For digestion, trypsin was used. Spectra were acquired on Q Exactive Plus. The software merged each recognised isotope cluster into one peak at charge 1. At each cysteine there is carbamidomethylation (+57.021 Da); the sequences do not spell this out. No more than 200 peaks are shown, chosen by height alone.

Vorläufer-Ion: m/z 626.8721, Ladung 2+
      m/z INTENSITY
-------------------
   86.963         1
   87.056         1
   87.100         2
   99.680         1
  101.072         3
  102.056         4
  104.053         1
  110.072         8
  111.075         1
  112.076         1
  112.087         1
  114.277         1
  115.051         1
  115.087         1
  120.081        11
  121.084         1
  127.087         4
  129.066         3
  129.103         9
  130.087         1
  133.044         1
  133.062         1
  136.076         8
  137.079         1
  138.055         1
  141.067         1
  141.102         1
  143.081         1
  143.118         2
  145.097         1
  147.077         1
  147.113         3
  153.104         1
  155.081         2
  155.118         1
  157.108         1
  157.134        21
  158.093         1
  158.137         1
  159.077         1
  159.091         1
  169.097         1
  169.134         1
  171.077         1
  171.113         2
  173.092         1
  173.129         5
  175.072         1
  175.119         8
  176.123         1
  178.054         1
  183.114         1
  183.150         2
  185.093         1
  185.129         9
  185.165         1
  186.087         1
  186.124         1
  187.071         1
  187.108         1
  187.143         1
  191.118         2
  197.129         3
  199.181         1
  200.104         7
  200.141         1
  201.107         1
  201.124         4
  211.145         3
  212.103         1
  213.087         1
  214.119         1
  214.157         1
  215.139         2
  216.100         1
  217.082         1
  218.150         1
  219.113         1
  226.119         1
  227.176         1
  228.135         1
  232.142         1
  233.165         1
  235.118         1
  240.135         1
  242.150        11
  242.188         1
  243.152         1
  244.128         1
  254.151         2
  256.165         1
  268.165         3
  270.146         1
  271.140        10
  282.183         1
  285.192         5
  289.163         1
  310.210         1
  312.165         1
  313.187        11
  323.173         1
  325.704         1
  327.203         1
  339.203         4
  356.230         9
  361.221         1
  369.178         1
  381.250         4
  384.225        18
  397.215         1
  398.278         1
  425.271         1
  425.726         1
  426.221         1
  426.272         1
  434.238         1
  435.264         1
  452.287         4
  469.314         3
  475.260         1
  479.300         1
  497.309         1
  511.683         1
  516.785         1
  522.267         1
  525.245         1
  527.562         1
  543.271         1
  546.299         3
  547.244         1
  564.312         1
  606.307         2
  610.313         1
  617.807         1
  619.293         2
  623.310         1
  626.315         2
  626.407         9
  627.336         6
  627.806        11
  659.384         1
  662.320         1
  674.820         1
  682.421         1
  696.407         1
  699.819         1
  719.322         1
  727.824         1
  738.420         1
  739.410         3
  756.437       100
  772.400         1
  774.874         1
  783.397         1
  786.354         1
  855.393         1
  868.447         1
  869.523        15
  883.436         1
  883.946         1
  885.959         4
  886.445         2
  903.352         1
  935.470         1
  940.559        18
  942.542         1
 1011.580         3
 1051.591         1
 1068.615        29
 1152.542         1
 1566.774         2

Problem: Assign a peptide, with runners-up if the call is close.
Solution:
* AIGAALPLANSVR, 99%

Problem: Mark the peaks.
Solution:
756.437  y7
1068.615  y11
157.134  a2
384.225  b5
940.559  y9
869.523  y8
242.150  b3
313.187  b4
185.129  b2
356.230  a5
175.119  y1
200.104  internal-GAA
285.192  a4
101.072  internal-GA-CO
469.314  a6
546.299  y5
211.145  internal-LP
739.410  y7-NH3
129.066  internal-GA
143.118  internal-IG-CO
183.150  internal-LP-CO
171.113  internal-IG
475.260  y4
659.384  y6
256.165  internal-AAL
497.309  b6
169.097  internal-SV-H2O
158.093  y1-NH3
115.087  internal-AA-CO
87.056  Imm-N
243.152  b3 iso1
282.183  internal-ALP
158.137  a2 iso1
435.264  y8²⁺
157.108  y1-H2O
738.420  y7-H2O
201.107  internal-GAA iso1
187.108  internal-SV
143.081  internal-AA
361.221  y3
186.087  internal-AN
1051.591  y11-NH3
479.300  b6-H2O
176.123  y1 iso1
214.157  a3
112.087  Imm-R-NH3

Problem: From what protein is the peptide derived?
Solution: Dipeptide epimerase (ycjG, A0A7H8UJS5), residues 282 to 294.

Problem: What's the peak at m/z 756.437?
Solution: Ion: y7. m/z: 756.437. Corresponds to the last 7 residues (PLANSVR), charge 1+.